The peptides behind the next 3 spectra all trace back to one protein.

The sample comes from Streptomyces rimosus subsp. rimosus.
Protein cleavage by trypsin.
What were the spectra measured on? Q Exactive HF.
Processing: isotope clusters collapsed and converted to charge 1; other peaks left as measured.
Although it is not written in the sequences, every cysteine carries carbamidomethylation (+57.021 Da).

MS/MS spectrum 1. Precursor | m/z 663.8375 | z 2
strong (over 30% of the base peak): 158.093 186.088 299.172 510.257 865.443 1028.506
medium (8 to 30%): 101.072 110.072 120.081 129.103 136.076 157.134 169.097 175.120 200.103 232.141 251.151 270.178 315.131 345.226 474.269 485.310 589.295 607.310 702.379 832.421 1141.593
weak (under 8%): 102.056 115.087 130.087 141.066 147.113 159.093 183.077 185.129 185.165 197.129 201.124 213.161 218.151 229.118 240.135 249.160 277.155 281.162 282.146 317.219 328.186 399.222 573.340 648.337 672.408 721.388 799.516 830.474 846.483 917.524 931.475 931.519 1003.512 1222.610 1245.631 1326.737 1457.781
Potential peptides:
- NAIYYLDELGR (0.99)
Annotated peaks: 102.056 imm. E, 136.076 imm. Y, 157.134 internal-AI-CO, 158.093 a2+, 175.120 y1+, 185.129 internal-AI, 186.088 b2+, 201.124 internal-LD-CO, 229.118 internal-LD, 232.141 y2+, 249.160 internal-IY-CO, 277.155 internal-IY, 281.162 b3-H2O+, 282.146 b3-NH3+, 299.172 b3+, 345.226 y3+, 474.269 y4+, 589.295 y5+, 702.379 y6+, 865.443 y7+, 1028.506 y8+, 1141.593 y9+

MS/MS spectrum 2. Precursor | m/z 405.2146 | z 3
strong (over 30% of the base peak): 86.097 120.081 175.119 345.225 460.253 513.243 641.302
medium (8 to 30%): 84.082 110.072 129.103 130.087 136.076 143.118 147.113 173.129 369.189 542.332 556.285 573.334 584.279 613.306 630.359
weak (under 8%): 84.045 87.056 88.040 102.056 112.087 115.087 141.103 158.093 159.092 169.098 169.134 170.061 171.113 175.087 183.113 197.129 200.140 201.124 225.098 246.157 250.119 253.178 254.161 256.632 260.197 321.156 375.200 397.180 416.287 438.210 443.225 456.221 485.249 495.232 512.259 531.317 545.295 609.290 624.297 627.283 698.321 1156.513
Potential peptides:
- RPDSGAGLDGLR (0.99)
Annotated peaks: 86.097 imm. L/I, 88.040 imm. D, 112.087 imm. R-NH3, 143.118 internal-GL-CO, 158.093 y1-NH3+, 171.113 internal-GL, 175.119 y1+, 254.161 b2+, 321.156 b7++, 345.225 y3+, 369.189 b3+, 438.210 b4-H2O+, 443.225 y4-NH3+, 456.221 b4+, 460.253 y4+, 485.249 a5+, 495.232 b5-H2O+, 513.243 b5+, 556.285 a6+, 573.334 y5+, 584.279 b6+, 613.306 a7+, 630.359 y6+, 641.302 b7+

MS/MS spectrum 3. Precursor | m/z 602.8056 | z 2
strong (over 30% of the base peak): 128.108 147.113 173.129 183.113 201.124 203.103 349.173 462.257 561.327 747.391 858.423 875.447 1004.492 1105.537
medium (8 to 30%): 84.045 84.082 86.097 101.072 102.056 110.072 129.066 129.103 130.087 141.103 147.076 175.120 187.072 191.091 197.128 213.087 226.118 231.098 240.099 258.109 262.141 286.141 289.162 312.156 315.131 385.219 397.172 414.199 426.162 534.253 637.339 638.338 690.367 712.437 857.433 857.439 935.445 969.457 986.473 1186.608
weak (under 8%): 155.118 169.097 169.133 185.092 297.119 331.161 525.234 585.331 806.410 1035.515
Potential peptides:
- VTEQGEVISDK (0.99)
Annotated peaks: 84.045 imm. E-H2O, 84.082 imm. K-NH3, 86.097 imm. L/I, 101.072 imm. Q, 102.056 imm. E, 129.103 y1-H2O+, 130.087 y1-NH3+, 147.113 y1+, 173.129 a2+, 183.113 b2-H2O+, 187.072 internal-GE, 201.124 b2+, 203.103 internal-TE-CO, 213.087 internal-TE-H2O, 231.098 internal-TE, 240.099 internal-EQ-H2O, 258.109 internal-EQ, 262.141 y2+, 286.141 internal-GEV, 297.119 internal-EQG-H2O, 312.156 b3-H2O+, 315.131 internal-EQG, 331.161 y3-H2O+, 349.173 y3+, 414.199 internal-QGEV, 462.257 y4+, 561.327 y5+, 690.367 y6+, 747.391 y7+, 857.439 y8-H2O+, 858.423 y8-NH3+, 875.447 y8+, 986.473 y9-H2O+, 1004.492 y9+, 1105.537 y10+

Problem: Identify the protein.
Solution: Phosphoenolpyruvate carboxylase (ppc, A0ABY3Z4W4).

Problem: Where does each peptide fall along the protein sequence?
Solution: NAIYYLDELGR (212-222), VTEQGEVISDK (646-656), RPDSGAGLDGLR (743-754).

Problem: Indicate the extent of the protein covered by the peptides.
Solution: The covered part amounts to 34 of 924 residues (4%).